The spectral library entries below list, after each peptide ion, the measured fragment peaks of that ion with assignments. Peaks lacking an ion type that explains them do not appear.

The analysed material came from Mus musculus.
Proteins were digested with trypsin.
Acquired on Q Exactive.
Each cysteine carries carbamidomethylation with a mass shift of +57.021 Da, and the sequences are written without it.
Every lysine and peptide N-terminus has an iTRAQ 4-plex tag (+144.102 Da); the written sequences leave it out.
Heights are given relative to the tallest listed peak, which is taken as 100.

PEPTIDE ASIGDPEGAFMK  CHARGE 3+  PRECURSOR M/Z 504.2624
[102.055,4] [imm(E)]
[104.053,5] [imm(M)]
[120.081,32] [imm(F)]
[145.108,15] [cleaved tag]
[188.151,3] [a1]
[199.108,6] [int(PE-CO)]
[203.118,5] [y2-NH3^2]
[216.146,6] [b1]
[227.103,14] [int(PE)]
[276.134,3] [int(GAF)]
[284.124,8] [int(PEG)]
[285.166,3] [y3^2]
[291.215,57] [y1]
[303.178,8] [b2]
[388.268,8] [a3]
[398.252,3] [b3-H2O]
[416.264,9] [b3]
[422.255,43] [y2]
[569.325,23] [y3]
[570.300,3] [b5-H2O]
[588.311,100] [b5]
[640.362,5] [y4]
[685.364,5] [b6]
[697.383,23] [y5]
[808.415,5] [y6-H2O]
[826.426,3] [y6]
[871.427,5] [b8]
[942.467,2] [b9]
Estimated confidence: 99%